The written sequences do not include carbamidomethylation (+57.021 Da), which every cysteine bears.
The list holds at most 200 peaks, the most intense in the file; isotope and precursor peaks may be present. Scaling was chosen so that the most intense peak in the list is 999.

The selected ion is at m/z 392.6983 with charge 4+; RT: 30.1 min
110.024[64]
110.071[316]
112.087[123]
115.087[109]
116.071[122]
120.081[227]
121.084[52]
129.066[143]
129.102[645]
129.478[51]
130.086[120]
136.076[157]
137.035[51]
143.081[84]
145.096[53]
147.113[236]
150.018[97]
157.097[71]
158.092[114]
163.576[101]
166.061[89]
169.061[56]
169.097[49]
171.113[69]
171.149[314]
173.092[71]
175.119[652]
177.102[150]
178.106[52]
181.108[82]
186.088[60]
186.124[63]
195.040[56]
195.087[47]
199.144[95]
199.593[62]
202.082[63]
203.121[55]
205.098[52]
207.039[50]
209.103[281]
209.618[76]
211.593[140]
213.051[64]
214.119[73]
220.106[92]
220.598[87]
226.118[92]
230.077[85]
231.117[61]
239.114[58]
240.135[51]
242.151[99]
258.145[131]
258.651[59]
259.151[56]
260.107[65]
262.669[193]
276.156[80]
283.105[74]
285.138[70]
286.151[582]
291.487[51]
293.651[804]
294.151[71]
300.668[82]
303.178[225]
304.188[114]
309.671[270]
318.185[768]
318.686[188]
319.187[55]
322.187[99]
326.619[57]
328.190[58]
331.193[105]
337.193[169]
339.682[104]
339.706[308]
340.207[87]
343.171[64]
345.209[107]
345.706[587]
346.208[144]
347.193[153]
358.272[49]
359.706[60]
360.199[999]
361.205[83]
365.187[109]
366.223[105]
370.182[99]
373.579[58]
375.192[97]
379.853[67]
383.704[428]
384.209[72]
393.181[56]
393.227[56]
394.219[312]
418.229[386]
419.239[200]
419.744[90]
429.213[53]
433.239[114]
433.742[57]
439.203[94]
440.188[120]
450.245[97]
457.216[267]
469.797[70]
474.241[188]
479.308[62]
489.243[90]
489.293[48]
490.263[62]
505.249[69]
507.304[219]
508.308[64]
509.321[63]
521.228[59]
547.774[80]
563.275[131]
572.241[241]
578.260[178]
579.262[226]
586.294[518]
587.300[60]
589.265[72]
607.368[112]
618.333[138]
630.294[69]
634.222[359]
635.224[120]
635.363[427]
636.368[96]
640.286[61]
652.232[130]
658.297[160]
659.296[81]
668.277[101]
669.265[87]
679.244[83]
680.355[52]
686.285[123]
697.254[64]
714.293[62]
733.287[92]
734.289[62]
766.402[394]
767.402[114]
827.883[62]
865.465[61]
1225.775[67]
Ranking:
* GKAHIQMVNDNGQR [near certain]
PTMs: none | Calculated mass: 1566.7685 Da | Cleavages seen: 10 of 13 | Residues whose order the peaks leave open: G1-K2, A3-I5
Explained peaks:
- imm. H, 110.071
- imm. R-NH3, 112.087
- b3-H2O(2+), 120.081
- y1-NH3, 158.092
- b2-NH3, 169.097
- y1, 175.119
- b2, 186.124
- b3-NH3, 240.135
- y2-NH3, 286.151
- y2, 303.178
- b6-NH3(2+), 309.671
- b6(2+), 318.185
- b6(2+)+i, 318.686
- b6(2+)+2i, 319.187
- internal AHI, 322.187
- y3-NH3, 343.171
- y3, 360.199
- y3+i, 361.205
- b7-NH3(2+), 375.192
- b7(2+), 383.704
- b7(2+)+i, 384.209
- b8(2+), 433.239
- b8(2+)+i, 433.742
- internal AHIQ, 450.245
- y4-NH3, 457.216
- y4, 474.241
- a5, 479.308
- b5-H2O, 489.293
- b9(2+), 490.263
- b5, 507.304
- b5+i, 508.308
- b10(2+), 547.774
- y5-NH3, 572.241
- y5, 589.265
- a6, 607.368
- b6-NH3, 618.333
- b6, 635.363
- b6+i, 636.368
- y6-NH3, 686.285
- b7, 766.402
- b7+i, 767.402
- b8, 865.465

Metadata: Alkaline extraction (pH 12.5), acid precipitation (pH 4.5), resolubilization at pH 7.2, 3 kDa ultrafiltration; DTT/IAA, S-trap trypsin digestion; nanoLC C18 100-min gradient, Orbitrap Exploris 480 DDA. Conditions of this sample: organism: Brassica napus; material: rapeseed protein isolate; extract: alkaline extraction, acid precipitation, soluble at pH 7.2, ultrafiltration 3 kDa. The sample was digested using trypsin. The spectra come from Orbitrap Exploris 480, and fragmentation was by HCD.